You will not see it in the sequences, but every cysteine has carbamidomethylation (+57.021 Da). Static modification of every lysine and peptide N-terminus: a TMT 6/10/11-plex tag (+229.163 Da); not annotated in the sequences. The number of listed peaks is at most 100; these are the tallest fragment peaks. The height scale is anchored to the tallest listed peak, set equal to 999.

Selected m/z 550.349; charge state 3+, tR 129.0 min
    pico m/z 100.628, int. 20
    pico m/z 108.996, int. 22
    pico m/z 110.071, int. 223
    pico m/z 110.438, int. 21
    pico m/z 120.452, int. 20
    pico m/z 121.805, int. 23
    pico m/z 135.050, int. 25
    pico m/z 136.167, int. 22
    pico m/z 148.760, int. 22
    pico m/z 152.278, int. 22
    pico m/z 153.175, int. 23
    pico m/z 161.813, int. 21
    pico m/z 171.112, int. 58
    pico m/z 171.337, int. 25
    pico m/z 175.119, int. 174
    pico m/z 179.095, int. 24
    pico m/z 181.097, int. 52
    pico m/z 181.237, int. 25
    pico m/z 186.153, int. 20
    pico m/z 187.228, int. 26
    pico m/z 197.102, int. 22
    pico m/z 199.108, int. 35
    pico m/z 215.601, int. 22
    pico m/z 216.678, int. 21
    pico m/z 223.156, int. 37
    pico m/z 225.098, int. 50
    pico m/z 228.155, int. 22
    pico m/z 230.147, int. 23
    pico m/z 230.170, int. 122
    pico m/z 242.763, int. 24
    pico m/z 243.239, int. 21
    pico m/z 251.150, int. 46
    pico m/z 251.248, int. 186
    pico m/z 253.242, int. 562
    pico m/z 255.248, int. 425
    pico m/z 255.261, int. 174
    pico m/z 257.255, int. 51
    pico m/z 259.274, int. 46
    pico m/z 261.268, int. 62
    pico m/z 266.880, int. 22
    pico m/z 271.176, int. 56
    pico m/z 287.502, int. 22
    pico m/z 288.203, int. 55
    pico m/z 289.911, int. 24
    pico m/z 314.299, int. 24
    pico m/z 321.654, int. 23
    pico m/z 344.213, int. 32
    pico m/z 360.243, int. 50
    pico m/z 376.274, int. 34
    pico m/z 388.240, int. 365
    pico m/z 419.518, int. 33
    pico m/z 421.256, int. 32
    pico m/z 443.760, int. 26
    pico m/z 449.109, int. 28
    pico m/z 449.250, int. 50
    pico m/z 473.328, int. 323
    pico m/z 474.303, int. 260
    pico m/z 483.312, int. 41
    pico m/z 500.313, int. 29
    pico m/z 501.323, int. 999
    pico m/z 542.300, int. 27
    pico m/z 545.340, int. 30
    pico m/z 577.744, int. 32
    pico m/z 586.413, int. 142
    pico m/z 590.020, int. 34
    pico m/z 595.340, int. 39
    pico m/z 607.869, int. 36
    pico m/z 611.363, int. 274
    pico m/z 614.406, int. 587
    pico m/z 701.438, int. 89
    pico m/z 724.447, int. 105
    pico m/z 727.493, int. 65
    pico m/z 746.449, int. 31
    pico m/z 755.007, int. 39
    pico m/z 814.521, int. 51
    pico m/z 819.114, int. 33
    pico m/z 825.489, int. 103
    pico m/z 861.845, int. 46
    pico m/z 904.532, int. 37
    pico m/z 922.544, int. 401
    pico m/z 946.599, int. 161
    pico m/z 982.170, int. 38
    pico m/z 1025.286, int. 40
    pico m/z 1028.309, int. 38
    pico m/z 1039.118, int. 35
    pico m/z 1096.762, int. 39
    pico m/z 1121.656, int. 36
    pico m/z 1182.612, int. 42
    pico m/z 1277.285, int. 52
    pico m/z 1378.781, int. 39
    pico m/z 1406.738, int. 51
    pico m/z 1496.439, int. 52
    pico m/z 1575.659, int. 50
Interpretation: GTLIIPTLHSVLR, firm
Molecular formula: C73[13C]4H134N19[15N]O19; Monoisotopic mass: 1648.0239 Da; Share of listed intensity explained: 58%; Bonds covered: 10 of 12; Taxon: Cyprinodon variegatus; Measured neutral mass: 1648.025 Da; Residues the ladder does not order: G1-T2, S10-V11
What each peak is: imm H (110.071) | int. PT-CO (171.112) | y_1 (175.119) | int. PT-H2O (181.097) | int. HS-CO (197.102) | int. PT (199.108) | int. LH-CO (223.156) | int. HS (225.098) | tag ion (230.170) | int. LH (251.150) | y_2-NH3 (271.176) | y_2 (288.203) | a_2 (360.243) | b_2 (388.240) | int. PTLH (449.250) | a_3 (473.328) | y_4 (474.303) | b_3-H2O (483.312) | b_3 (501.323) | a_4 (586.413) | y_5 (611.363) | b_4 (614.406) | y_6 (724.447) | b_5 (727.493) | y_7 (825.489) | y_8-H2O (904.532) | y_8 (922.544)

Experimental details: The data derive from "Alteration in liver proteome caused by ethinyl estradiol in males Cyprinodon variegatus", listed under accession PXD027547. This sample is of Cyprinodon variegatus origin. Sample conditions: run type: fraction series; material: liver; sex: male; TMT mix: 5 ethinyl estradiol 100 ng/L pools and 5 solvent control (DMSO) pools; time: 7 days exposure. Enzyme used for proteolysis: trypsin. Analysis was carried out on LTQ Orbitrap Elite.